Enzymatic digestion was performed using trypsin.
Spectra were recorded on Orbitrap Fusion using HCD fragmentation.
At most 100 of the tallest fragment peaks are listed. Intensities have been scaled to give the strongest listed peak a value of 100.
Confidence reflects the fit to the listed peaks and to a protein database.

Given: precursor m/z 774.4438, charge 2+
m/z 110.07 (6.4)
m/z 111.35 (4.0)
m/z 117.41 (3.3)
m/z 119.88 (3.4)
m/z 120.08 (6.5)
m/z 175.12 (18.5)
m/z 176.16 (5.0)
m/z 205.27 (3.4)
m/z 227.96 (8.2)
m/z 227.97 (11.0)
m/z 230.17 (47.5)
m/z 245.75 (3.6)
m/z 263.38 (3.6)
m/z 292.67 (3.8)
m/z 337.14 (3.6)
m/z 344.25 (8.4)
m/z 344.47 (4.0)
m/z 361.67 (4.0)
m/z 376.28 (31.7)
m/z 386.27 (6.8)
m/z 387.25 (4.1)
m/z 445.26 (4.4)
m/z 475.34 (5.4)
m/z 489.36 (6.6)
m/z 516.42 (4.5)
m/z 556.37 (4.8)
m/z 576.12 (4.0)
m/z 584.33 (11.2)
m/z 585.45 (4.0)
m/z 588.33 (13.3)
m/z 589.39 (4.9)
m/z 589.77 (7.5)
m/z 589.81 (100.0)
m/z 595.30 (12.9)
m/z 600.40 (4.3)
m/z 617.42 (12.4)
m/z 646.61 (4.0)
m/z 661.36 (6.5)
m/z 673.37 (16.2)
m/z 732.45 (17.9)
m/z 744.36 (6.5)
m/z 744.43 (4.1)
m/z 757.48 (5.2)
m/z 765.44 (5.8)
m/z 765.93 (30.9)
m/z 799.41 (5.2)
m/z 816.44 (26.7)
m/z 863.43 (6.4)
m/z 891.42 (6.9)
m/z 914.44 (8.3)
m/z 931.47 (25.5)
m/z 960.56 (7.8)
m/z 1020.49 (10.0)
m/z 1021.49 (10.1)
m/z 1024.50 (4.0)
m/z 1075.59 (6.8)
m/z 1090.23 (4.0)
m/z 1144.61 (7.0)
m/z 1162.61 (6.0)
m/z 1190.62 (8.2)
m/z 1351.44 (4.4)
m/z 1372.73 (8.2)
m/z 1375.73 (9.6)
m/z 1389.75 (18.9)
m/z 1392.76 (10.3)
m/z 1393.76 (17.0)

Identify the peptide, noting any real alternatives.
[TMT6plex]-RSDLDDQLK[TMT6plex] [almost certain]

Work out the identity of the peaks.
230.17 is tag ion; 376.28 is y1; 386.27 is b1; 489.36 is y2; 588.33 is b3; 600.40 is y3-NH3; 617.42 is y3; 732.45 is y4; 765.44 is precursor-H2O^2+; 765.93 is precursor-NH3^2+; 799.41 is b5-NH3; 816.44 is b5; 914.44 is b6-NH3; 931.47 is b6; 960.56 is y6; 1075.59 is y7; 1144.61 is y8-H2O; 1162.61 is y8

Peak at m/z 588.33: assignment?
m/z 588.33 is assigned as b3, that is, the first 3 residues (RSD), charge 1+.

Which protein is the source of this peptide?
Troponin T, skeletal muscle (up, P19351), residues 46 to 54; the same sequence is also encoded elsewhere (other genes: 1).

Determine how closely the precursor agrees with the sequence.
The error is +0.6 ppm, given a calculated m/z of 774.4433.